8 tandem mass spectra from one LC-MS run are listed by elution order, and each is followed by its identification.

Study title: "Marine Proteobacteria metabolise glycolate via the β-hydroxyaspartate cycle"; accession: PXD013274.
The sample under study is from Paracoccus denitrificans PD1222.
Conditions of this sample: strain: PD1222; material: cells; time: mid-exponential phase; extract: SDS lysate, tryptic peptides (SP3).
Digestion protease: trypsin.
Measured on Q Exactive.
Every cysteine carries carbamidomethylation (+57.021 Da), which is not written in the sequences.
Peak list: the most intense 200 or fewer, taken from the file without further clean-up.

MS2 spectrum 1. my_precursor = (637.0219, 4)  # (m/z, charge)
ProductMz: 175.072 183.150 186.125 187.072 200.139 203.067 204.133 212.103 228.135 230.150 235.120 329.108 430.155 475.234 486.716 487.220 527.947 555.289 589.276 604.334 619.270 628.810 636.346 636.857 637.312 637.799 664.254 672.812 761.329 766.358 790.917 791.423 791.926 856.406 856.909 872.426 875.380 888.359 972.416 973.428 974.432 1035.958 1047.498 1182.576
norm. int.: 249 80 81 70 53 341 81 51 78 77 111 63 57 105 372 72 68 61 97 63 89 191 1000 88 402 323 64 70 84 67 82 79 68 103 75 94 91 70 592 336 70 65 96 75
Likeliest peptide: SDSGEGGEDPAHSHPLPNGDNPCAK [90%]
Formula: C102H153N33O42S | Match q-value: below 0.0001 | Neutral mass: 2544.058 Da
Fragment matches:
- 972.416: y9
- 486.716: y9++
- 203.067: b2
- 175.072: a2
- 235.120: int(HP)
- 475.234: y4
- 856.406: y16++
- 589.276: y5
- 875.380: y8
- 761.329: y7
- 856.909: y16++ 13C
- 1182.576: y11
- 487.220: y9++ 13C
- 187.072: int(GE)
- 329.108: b4-H2O
- 200.139: y2-H2O
- 212.103: int(PN)

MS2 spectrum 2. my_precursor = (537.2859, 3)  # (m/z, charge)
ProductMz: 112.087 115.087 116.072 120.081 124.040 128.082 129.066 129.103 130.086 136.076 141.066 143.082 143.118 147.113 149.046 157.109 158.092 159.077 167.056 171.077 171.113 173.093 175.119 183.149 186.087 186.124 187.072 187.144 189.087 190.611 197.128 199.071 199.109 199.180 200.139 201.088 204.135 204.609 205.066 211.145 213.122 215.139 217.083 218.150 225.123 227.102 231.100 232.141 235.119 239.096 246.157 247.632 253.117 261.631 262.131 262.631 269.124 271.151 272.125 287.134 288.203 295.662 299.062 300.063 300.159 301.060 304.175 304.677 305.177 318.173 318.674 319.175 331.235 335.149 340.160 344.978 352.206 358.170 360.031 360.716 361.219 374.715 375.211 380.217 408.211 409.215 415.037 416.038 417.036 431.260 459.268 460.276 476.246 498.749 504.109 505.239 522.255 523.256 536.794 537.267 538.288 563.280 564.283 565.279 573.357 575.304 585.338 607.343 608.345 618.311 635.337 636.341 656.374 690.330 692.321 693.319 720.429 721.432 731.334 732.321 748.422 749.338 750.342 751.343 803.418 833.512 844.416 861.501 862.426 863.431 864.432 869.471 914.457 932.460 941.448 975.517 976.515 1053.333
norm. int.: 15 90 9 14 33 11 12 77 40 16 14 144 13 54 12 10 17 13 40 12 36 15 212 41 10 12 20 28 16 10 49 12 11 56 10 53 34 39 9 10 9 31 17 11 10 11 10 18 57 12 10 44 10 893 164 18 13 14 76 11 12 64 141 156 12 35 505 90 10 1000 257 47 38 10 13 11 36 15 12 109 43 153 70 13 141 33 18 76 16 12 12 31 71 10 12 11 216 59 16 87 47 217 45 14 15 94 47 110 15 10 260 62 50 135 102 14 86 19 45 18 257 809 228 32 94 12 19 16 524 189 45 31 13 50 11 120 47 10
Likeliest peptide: RNHNLLIGESTAER [99%]
Formula: C66H112N24O23 | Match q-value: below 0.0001 | Neutral mass: 1608.836 Da
Fragment matches:
- 318.173: b5++
- 261.631: b4++
- 749.338: y7
- 862.426: y8
- 635.337: b5
- 748.422: b6
- 318.674: b5++ 13C
- 750.342: y7 13C
- 563.280: y5
- 522.255: b4
- 175.119: y1
- 863.431: y8 13C
- 262.131: b4++ 13C
- 374.715: b6++
- 408.211: b3
- 975.517: y9
- 607.343: a5
- 692.321: y6
- 720.429: a6
- 476.246: y4
- 636.341: b5 13C
- 523.256: b4 13C
- 201.088: int(AE)
- 976.515: y9 13C
- 319.175: b5++ 13C2
- 564.283: y5 13C
- 731.334: y7-H2O
- 864.432: y8 13C2
- 204.609: b3++
- 171.113: int(IG)
- 409.215: b3 13C
- 751.343: y7 13C2
- 187.072: int(GE)
- 844.416: y8-H2O
- 721.432: a6 13C
- 732.321: y7-NH3
- 262.631: b4++ 13C2
- 158.092: y1-NH3
- 217.083: int(ES)
- 861.501: b7
- 189.087: int(ST)
- 112.087: imm. R-NH3
- 358.170: y3-NH3
- 608.345: a5 13C
- 173.093: int(TA)
- 271.151: b2
- 693.319: y6 13C
- 159.077: int(GE-CO)
- 143.118: int(IG-CO)
- 380.217: a3
- 171.077: int(ST-H2O)
- 833.512: a7
- 431.260: b7++
- 199.071: int(ES-H2O)
- 287.134: y2-NH3
- 253.117: b4-NH3++
- 618.311: b5-NH3
- 157.109: y1-H2O

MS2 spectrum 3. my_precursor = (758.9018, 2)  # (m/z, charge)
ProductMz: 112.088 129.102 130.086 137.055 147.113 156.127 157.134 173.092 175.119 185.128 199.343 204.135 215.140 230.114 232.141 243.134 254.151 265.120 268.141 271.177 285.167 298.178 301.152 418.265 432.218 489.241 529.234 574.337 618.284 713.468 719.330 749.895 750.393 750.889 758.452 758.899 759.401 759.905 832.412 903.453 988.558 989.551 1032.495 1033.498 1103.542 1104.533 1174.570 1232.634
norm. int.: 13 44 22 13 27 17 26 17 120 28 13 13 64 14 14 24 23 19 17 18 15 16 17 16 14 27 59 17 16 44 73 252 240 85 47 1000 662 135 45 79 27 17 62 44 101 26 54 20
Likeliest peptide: QREDVMALNATLR [90%]
Formula: C62H109N21O21S | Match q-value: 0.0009 | Neutral mass: 1515.789 Da
Fragment matches:
- 758.899: precursor++
- 759.401: precursor++ 13C
- 749.895: precursor-H2O++
- 750.393: precursor-H2O++ 13C
- 759.905: precursor++ 13C2
- 175.119: y1
- 750.889: precursor-H2O++ 13C2
- 529.234: b4
- 988.558: y9
- 1232.634: y11
- 271.177: y2-NH3
- 574.337: y5
- 268.141: b2-NH3
- 285.167: b2
- 112.088: imm. R-NH3

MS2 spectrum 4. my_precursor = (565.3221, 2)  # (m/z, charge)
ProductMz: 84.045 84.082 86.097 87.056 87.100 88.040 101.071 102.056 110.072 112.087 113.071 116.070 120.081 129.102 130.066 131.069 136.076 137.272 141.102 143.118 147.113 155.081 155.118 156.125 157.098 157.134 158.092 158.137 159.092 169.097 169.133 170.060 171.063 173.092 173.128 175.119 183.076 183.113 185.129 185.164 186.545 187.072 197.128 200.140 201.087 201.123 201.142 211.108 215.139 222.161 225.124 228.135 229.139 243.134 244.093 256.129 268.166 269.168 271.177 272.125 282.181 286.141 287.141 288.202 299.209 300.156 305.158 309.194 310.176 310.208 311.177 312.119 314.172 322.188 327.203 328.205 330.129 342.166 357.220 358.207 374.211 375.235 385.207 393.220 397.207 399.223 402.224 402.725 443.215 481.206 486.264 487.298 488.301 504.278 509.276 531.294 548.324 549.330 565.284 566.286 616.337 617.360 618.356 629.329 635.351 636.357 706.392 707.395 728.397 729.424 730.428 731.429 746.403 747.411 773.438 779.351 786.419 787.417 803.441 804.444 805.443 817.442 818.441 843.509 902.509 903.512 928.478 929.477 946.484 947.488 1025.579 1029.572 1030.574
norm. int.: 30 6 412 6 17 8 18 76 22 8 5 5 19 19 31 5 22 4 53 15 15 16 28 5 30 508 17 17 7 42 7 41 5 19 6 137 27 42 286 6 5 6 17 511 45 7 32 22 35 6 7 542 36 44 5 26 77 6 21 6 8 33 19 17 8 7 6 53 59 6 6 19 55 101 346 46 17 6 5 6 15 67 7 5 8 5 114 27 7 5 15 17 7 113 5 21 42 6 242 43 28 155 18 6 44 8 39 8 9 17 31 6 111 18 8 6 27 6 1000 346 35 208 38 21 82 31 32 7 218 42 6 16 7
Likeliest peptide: NLVPASPYLR [99%]
Formula: C52H84N14O14 | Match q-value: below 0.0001 | Neutral mass: 1128.630 Da
Fragment matches:
- 803.441: y7
- 228.135: b2
- 200.140: a2
- 86.097: imm. L/I
- 804.444: y7 13C
- 327.203: b3
- 175.119: y1
- 402.224: y7++
- 902.509: y8
- 268.166: int(VPA)
- 310.176: b3-NH3
- 141.102: int(PA-CO)
- 309.194: b3-H2O
- 328.205: b3 13C
- 635.351: y5
- 169.097: int(PA)
- 548.324: y4
- 706.392: y6
- 229.139: b2 13C
- 805.443: y7 13C2
- 201.142: a2 13C
- 903.512: y8 13C
- 402.725: y7++ 13C
- 786.419: y7-NH3
- 256.129: int(PAS)
- 136.076: imm. Y
- 211.108: b2-NH3
- 531.294: y4-NH3
- 271.177: y2-NH3
- 87.100: imm. L/I 13C
- 288.202: y2
- 158.092: y1-NH3
- 197.128: int(VP)
- 112.087: imm. R-NH3
- 299.209: a3
- 707.395: y6 13C
- 636.357: y5 13C
- 169.133: int(VP-CO)
- 787.417: y7-NH3 13C
- 269.168: int(VPA) 13C
- 87.056: a1
- 629.329: int(PASPYL)
- 311.177: b3-NH3 13C
- 549.330: y4 13C
- 393.220: y7-H2O++
Likely co-fragmented peptide: ALEAEIESLR, charge 2, m/z 565.81; its peaks: b2 185.129, b3 314.172, y3 375.235, b4 385.207, y4 504.278, y5 617.360, y6 746.403, y7 817.442, y8 946.484

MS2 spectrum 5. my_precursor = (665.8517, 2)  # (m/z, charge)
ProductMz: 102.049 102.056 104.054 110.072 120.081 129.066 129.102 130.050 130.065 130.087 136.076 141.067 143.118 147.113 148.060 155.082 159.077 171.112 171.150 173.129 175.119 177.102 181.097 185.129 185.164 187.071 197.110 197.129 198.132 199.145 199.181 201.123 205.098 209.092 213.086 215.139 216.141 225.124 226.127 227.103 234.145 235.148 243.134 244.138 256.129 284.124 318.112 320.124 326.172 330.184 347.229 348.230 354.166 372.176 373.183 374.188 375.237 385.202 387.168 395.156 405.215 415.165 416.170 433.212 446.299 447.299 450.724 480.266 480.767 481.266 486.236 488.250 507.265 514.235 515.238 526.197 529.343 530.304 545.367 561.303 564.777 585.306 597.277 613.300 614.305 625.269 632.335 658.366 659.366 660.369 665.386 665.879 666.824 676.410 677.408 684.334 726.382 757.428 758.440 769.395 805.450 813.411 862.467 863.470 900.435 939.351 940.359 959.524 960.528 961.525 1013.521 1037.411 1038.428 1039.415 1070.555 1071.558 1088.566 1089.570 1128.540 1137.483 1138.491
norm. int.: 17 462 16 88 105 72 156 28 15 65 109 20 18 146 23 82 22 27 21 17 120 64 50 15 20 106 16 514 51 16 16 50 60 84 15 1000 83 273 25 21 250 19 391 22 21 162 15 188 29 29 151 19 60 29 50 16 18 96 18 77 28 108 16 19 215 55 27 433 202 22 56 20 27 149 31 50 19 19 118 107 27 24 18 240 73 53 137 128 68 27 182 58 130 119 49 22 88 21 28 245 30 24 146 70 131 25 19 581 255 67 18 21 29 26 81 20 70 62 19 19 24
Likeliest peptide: EIEPGEMVVISK [99%]
Formula: C58H99N13O20S | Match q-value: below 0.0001 | Neutral mass: 1329.689 Da
Fragment matches:
- 215.139: a2
- 959.524: y9
- 102.056: a1
- 480.266: y9++
- 243.134: b2
- 225.124: b2-H2O
- 960.528: y9 13C
- 234.145: y2
- 613.300: int(PGEMVV)
- 446.299: y4
- 480.767: y9++ 13C
- 284.124: int(EPG)
- 129.102: y1-H2O
- 347.229: y3
- 514.235: int(PGEMV)
- 862.467: y8
- 147.113: y1
- 676.410: y6
- 545.367: y5
- 415.165: int(PGEM)
- 187.071: int(GE)
- 209.092: int(EP-H2O)
- 216.141: a2 13C
- 155.082: int(PG)
- 1070.555: y10-H2O
- 614.305: int(PGEMVV) 13C
- 863.470: y8 13C
- 1088.566: y10
- 961.525: y9 13C2
- 130.087: y1-NH3
- 1089.570: y10 13C
- 354.166: b3-H2O
- 447.299: y4 13C
- 201.123: int(IS)
- 677.408: y6 13C
- 515.238: int(PGEMV) 13C
- 805.450: y7
- 372.176: b3
- 330.184: int(MVV)
- 226.127: b2-H2O 13C
- 159.077: int(GE-CO)
- 481.266: y9++ 13C2
- 244.138: b2 13C
- 171.150: int(VV-CO)
- 227.103: int(EP)
- 1071.558: y10-H2O 13C
- 348.230: y3 13C
- 235.148: y2 13C
- 173.129: int(IS-CO)
- 199.145: int(VV)
- 416.170: int(PGEM) 13C
- 104.054: imm. M
- 318.112: int(GEM)
Likely co-fragmented peptide: GFDLMHAGESIR, charge 2, m/z 666.82; its peaks: y1 175.119, b2 205.098, b3 320.124, y3 375.237, b4 433.212, y5 561.303, y6 632.335, y7 769.395, y8 900.435, y9 1013.521

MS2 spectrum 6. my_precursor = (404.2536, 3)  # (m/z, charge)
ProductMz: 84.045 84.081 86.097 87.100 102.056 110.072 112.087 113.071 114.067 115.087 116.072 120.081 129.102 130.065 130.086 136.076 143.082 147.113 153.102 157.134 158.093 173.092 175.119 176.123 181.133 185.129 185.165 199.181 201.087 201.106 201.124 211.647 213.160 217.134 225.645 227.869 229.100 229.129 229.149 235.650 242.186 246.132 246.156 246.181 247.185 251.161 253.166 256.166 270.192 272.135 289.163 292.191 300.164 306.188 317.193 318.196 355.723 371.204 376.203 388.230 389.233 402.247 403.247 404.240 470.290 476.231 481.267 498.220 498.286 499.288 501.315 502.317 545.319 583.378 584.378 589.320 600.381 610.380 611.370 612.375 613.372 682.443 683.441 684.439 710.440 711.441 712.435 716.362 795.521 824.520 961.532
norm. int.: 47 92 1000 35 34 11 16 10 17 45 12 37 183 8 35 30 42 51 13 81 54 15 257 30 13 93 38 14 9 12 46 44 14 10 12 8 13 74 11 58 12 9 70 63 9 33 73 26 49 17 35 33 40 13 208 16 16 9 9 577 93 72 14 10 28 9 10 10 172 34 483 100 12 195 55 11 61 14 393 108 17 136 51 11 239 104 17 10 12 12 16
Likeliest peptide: LRPMLVLAAAR [99%]
Formula: C54H99N17O12S | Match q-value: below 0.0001 | Neutral mass: 1209.739 Da
Fragment matches:
- 86.097: imm. L/I
- 388.230: y4
- 501.315: y5
- 611.370: b5
- 175.119: y1
- 710.440: b6
- 317.193: y3
- 583.378: a5
- 498.286: b4
- 682.443: a6
- 612.375: b5 13C
- 711.441: b6 13C
- 502.317: y5 13C
- 185.129: int(LA)
- 389.233: y4 13C
- 157.134: int(LA-CO)
- 229.129: y2-NH3
- 253.166: b2-NH3
- 246.156: y2
- 600.381: y6
- 584.378: a5 13C
- 158.093: y1-NH3
- 683.441: a6 13C
- 270.192: b2
- 115.087: int(AA-CO)
- 143.082: int(AA)
- 300.164: y3-NH3
- 185.165: int(LV-CO)
- 87.100: imm. L/I 13C
- 499.288: b4 13C
- 251.161: y5++
- 176.123: y1 13C
- 470.290: a4
- 256.166: int(LAA)
- 355.723: b6++
- 318.196: y3 13C
- 112.087: imm. R-NH3
- 213.160: int(LV)
- 229.100: int(PM)
- 306.188: b5++
- 201.106: int(PM-CO)
- 684.439: a6 13C2
- 371.204: y4-NH3

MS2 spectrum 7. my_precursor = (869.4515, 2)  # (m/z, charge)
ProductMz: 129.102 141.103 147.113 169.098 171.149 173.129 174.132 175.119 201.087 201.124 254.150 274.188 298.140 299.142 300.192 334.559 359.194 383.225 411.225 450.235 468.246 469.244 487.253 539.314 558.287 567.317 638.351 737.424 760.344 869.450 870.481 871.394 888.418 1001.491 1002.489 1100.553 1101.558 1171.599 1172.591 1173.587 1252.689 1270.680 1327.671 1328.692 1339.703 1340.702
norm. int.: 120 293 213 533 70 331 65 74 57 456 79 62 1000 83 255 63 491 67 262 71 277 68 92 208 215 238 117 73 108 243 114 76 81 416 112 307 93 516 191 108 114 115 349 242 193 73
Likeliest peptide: PAELGVAVLQSDAGAPDK [90%]
Formula: C75H124N20O27 | Neutral mass: 1736.888 Da
Fragment matches:
- 298.140: b3
- 169.098: b2
- 1171.599: y12
- 359.194: y3
- 1001.491: y10
- 1327.671: y14
- 1100.553: y11
- 141.103: a2
- 468.246: b5
- 411.225: b4
- 567.317: b6
- 558.287: y6
- 147.113: y1
- 129.102: y1-H2O
- 638.351: b7
- 1270.680: y13
- 1002.489: y10 13C
- 760.344: y8
- 1101.558: y11 13C
- 487.253: y5
- 299.142: b3 13C
- 888.418: y9
- 871.394: y9-NH3
- 737.424: b8
- 450.235: b5-H2O
- 201.087: int(AE)

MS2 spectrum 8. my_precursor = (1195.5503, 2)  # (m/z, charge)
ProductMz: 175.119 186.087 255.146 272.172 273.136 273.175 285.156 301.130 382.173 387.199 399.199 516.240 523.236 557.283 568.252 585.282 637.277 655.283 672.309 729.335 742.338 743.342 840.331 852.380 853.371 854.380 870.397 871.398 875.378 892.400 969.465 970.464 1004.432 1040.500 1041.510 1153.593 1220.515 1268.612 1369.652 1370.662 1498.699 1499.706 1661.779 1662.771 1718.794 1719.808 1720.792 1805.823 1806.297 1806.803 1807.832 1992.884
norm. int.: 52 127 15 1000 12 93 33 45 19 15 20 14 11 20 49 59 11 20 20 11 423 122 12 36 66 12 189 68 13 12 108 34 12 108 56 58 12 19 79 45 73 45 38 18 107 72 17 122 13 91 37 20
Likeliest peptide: GQVNWSGYETDLAVQPEEDPR [99%]
Formula: C103H152N28O38 | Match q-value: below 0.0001 | Neutral mass: 2389.086 Da
Fragment matches:
- 272.172: y2
- 742.338: y6
- 870.397: y7
- 186.087: b2
- 1805.823: y16
- 743.342: y6 13C
- 1040.500: y9
- 969.465: y8
- 1718.794: y15
- 273.175: y2 13C
- 1369.652: y12
- 1498.699: y13
- 1719.808: y15 13C
- 871.398: y7 13C
- 853.371: y7-NH3
- 585.282: b5
- 1153.593: y10
- 1041.510: y9 13C
- 175.119: y1
- 568.252: b5-NH3
- 1499.706: y13 13C
- 1370.662: y12 13C
- 301.130: int(NW)
- 1661.779: y14
- 852.380: y7-H2O
- 970.464: y8 13C
- 285.156: b3
- 399.199: b4
- 672.309: b6
- 557.283: a5
- 655.283: b6-NH3
- 1268.612: y11
- 382.173: b4-NH3
- 1662.771: y14 13C
- 387.199: y3
- 255.146: y2-NH3
- 516.240: y4
- 875.378: b8-NH3
- 892.400: b8
- 854.380: y7-NH3 13C
- 273.136: int(NW-CO)
- 729.335: b7